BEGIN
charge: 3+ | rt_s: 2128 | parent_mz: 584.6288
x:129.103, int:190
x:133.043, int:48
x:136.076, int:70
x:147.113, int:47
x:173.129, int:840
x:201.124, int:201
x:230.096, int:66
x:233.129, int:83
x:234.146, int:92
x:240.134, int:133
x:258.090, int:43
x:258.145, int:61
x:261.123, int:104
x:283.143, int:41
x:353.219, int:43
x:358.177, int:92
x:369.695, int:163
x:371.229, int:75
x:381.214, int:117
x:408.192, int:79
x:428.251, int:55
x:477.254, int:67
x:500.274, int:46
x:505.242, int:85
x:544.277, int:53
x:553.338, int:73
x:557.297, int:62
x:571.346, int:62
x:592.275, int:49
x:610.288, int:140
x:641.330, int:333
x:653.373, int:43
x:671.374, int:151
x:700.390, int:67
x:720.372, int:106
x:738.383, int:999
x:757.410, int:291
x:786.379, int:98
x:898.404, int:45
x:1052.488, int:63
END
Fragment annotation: 147.11 y1, 234.15 y2, 381.21 y3, 544.28 y4, 641.33 y5, 738.38 y6, 369.70 y6++, 1052.49 y9, 201.12 b2, 571.35 b5, 700.39 b6, 757.41 b7, 129.10 y1-H2O, 720.37 y6-H2O, 553.34 b5-H2O, 173.13 a2, 230.10 PC[Carbamidomethyl]-CO internal, 233.13 PY-CO internal, 240.13 EK-H2O internal, 258.09 PC[Carbamidomethyl] internal, 258.15 EK internal, 261.12 PY internal, 353.22 LEK-H2O internal, 358.18 PPY internal, 371.23 LEK internal, 408.19 PYF internal, 428.25 KLEG internal, 500.27 EKLE internal, 505.24 PPYF internal, 592.28 PPYFS internal, 133.04 imm C(cam), 136.08 imm Y
Putative peptide: SLEKLEGPC[Carbamidomethyl]PPYFSK
Assignment confidence: high, 99%
Modified residues: carbamidomethylation on C9
Elemental formula: C80H122N18O24S
Theoretical neutral mass: 1750.8600 Da
Precursor error: +2.6 ppm
Matched intensity: 88%
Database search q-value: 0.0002
Neutral mass: 1750.865 Da
Residues whose order the peaks leave open: S1-L2, E3-L5, P8-C9

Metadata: Taxon: Sus scrofa domesticus. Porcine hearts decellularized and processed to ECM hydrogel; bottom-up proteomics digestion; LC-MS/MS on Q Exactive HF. The sample: material: decellularized heart extracellular matrix hydrogel. Digestion protease: trypsin. For these measurements the instrument was Q Exactive HF and fragmentation was done by HCD.